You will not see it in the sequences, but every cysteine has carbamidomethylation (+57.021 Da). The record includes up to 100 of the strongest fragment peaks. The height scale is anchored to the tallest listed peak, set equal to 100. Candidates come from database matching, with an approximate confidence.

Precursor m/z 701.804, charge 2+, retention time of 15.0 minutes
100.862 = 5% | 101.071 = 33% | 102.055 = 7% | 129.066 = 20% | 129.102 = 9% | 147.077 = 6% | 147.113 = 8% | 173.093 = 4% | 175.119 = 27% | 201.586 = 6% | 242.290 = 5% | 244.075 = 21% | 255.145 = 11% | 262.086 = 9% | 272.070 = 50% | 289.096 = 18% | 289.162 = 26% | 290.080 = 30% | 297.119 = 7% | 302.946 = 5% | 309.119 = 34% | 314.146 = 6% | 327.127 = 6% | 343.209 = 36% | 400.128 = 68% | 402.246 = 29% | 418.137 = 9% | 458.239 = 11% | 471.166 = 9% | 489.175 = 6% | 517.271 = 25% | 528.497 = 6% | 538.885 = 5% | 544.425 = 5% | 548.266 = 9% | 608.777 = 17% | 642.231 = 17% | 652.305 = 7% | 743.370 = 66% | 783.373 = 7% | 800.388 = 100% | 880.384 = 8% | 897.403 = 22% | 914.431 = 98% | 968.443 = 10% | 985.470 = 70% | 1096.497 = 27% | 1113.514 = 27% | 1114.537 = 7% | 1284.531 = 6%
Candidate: ECQANGPEDLNR
Estimated confidence: 99%
Elemental formula: C54H87N19O23S; Calculated mass: 1401.5943 Da; Matched intensity: 75%; Cleavages seen: 9 of 11; Protein: Destrin (DSTN, P60981); Precursor neutral mass: 1401.593 Da
Peak annotations:
m/z 101.071: imm. Q
m/z 102.055: a1
m/z 175.119: y1
m/z 262.086: a2
m/z 272.070: b2-H2O
m/z 289.096: int(CQ)
m/z 289.162: y2
m/z 290.080: b2
m/z 314.146: int(QAN)
m/z 400.128: b3-H2O
m/z 402.246: y3
m/z 418.137: b3
m/z 471.166: b4-H2O
m/z 489.175: b4
m/z 517.271: y4
m/z 548.266: y10-H2O++
m/z 642.231: b6-H2O
m/z 743.370: y6
m/z 800.388: y7
m/z 897.403: y8-NH3
m/z 914.431: y8
m/z 968.443: y9-NH3
m/z 985.470: y9
m/z 1096.497: y10-NH3
m/z 1113.514: y10

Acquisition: The origin of the sample is Homo sapiens. Sample conditions: run type: fraction series; strain: MHCC97H; material: cells; health: hepatocellular carcinoma; method: Q Exactive, data-dependent LC-MS/MS; fraction: fraction 13. These are HCD spectra.